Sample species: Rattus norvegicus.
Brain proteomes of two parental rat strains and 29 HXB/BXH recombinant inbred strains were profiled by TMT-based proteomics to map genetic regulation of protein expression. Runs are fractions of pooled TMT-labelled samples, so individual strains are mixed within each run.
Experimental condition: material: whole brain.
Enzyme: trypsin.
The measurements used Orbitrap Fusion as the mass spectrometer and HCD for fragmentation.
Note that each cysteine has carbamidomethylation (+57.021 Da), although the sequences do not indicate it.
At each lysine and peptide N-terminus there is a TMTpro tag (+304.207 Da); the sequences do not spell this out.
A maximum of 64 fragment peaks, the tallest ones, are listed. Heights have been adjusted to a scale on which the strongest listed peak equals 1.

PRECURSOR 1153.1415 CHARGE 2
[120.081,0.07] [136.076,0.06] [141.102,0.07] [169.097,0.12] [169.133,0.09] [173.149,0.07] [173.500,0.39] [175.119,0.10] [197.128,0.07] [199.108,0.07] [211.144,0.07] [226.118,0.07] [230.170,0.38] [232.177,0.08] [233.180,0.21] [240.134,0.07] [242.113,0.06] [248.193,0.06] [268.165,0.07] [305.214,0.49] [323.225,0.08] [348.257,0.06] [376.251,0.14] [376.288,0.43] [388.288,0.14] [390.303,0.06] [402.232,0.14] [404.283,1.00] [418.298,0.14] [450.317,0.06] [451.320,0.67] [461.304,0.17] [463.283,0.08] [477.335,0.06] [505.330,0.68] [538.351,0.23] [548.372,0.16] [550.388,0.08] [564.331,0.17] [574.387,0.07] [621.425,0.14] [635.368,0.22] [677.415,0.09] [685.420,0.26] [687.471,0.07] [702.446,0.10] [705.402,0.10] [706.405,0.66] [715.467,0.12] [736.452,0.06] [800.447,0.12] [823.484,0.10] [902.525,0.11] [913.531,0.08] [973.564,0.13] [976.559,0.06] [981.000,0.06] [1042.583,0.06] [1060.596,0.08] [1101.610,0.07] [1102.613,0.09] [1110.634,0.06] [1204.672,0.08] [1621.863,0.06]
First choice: VTPLSSSLDTSLDFSK - firm
Calculated monoisotopic mass: 2304.2710 Da | Bond coverage: 10 of 15 | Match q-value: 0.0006 | Protein: Similar to UV radiation resistance associated, isoform CRA_d (Uvrag, A6I6F4) | Precursor neutral mass: 2304.268 Da
Peaks accounted for: 120.081: immonium F, 305.214: whole tag, 376.288: a1, 404.283: b1, 451.320: y1, 477.335: a2, 505.330: b2, 538.351: y2, 574.387: a3, 685.420: y3, 687.471: a4, 715.467: b4, 800.447: y4, 913.531: y5, 976.559: b7, 1101.610: y7, 1102.613: y7 M+1, 1204.672: b9